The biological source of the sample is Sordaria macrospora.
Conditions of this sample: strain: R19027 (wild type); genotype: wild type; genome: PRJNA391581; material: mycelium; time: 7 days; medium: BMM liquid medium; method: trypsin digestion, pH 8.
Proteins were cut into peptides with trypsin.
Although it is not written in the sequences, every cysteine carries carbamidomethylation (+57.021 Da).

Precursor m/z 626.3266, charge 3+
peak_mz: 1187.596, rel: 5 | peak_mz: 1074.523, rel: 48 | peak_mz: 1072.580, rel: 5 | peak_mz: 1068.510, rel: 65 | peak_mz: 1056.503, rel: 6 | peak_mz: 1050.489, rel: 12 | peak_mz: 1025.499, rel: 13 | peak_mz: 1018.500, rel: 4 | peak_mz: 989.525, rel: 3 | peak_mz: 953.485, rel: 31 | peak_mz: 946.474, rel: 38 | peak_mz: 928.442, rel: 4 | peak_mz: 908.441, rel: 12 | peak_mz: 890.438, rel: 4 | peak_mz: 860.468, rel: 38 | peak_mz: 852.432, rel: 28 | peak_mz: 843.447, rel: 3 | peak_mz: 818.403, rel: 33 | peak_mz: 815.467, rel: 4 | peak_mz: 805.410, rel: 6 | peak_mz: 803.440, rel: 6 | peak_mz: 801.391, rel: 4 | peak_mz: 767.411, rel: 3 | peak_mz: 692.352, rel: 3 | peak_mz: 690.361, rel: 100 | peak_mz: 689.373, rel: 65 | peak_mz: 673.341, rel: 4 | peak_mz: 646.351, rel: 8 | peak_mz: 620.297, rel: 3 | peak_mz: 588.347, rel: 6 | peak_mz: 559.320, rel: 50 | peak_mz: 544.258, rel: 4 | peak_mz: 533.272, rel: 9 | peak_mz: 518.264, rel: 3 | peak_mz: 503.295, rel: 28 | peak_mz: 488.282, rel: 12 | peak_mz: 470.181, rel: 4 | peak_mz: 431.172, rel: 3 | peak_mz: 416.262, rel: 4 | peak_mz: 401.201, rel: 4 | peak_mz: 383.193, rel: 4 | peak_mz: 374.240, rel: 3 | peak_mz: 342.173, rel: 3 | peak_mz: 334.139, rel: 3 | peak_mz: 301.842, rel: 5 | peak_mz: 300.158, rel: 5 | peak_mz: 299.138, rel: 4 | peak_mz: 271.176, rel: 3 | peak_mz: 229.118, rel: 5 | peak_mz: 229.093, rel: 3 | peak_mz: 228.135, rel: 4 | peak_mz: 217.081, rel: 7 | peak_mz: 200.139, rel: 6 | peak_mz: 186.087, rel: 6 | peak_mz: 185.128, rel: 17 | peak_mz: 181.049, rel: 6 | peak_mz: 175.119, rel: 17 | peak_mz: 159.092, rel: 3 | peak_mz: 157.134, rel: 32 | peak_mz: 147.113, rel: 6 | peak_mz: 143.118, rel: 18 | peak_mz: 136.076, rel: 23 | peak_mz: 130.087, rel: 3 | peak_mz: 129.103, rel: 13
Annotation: [(147.113, "y1"), (374.240, "y3"), (488.282, "y4"), (559.320, "y5"), (690.361, "y6"), (803.440, "y7"), (860.468, "y8"), (200.139, "b2"), (271.176, "b3"), (533.272, "b5"), (646.351, "b6"), (818.403, "b8"), (946.474, "b10"), (1074.523, "b12"), (1187.596, "b13"), (129.103, "y1-H2O"), (130.087, "y1-NH3"), (673.341, "y6-NH3"), (843.447, "y8-NH3"), (928.442, "b10-H2O"), (1056.503, "b12-H2O"), (186.087, "internal-AN"), (228.135, "internal-NL"), (229.093, "internal-NN"), (229.118, "internal-DL"), (334.139, "internal-AFD"), (431.172, "internal-MANN")]
Matches:
  KAAFDLGDAGAGIMANNLK (high, 99%)
Modifications: none | Formula: C81H133N23O26S | Calculated mass: 1875.9513 Da | Precursor error: +3.6 ppm | Cleavages seen: 13 of 18 | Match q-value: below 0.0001 | From protein: Amine oxidase (SMACR_08598, A0A8S8ZVK4) | Observed mass: 1875.958 Da | Order not fixed by the main ion series: K1-A2, F4-D5, G7-D8, A9-G10, N17-L18
Looks chimeric with: ALDTYWSQLR [z=2] - y1 175.119, b2 185.128, b4 401.201, y3 416.262, y4 503.295, y5 689.373, y6 852.432, y7 953.485, y8 1068.510